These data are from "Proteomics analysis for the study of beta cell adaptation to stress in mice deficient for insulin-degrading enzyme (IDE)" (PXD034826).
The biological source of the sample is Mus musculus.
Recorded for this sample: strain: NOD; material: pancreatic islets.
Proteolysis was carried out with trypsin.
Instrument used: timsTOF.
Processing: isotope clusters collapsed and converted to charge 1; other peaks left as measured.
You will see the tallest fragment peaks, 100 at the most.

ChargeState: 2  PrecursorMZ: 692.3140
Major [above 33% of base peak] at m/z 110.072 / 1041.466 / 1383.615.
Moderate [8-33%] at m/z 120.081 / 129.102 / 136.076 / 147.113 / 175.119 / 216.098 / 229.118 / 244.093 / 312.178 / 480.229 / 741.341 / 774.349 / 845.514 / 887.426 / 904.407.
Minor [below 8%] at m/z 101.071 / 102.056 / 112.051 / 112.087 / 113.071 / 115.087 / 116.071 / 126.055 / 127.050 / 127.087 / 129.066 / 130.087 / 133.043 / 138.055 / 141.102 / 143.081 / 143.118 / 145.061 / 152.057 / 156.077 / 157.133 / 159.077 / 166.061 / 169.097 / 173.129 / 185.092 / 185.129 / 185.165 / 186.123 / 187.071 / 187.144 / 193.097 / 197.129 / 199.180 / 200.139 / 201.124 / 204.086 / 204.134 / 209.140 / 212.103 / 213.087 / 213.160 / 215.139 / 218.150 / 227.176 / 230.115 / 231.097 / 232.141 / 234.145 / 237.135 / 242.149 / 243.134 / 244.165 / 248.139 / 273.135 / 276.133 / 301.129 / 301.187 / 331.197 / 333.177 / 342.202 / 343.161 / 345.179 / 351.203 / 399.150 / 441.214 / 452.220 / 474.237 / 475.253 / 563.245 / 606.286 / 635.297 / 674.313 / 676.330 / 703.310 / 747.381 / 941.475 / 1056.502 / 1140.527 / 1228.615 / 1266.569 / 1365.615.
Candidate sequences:
* D(+57.02)AVHYGGWEHR: 0.45
* (+57.02)-DAVHYGGWEHR: 0.45
Fragment assignments, taking the likeliest candidate: 1383.62 = precursor | 110.07 = imm. H | 1041.47 = y8 | 904.41 = y7 | 741.34 = y6 | 244.09 = b2 | 175.12 = y1 | 216.10 = a2 | 136.08 = imm. Y | 312.18 = y2 | 301.13 = int. GGW | 102.06 = imm. E | 145.06 = a1 | 1140.53 = y9 | 343.16 = b3 | 606.29 = y10++ | 112.09 = imm. R-NH3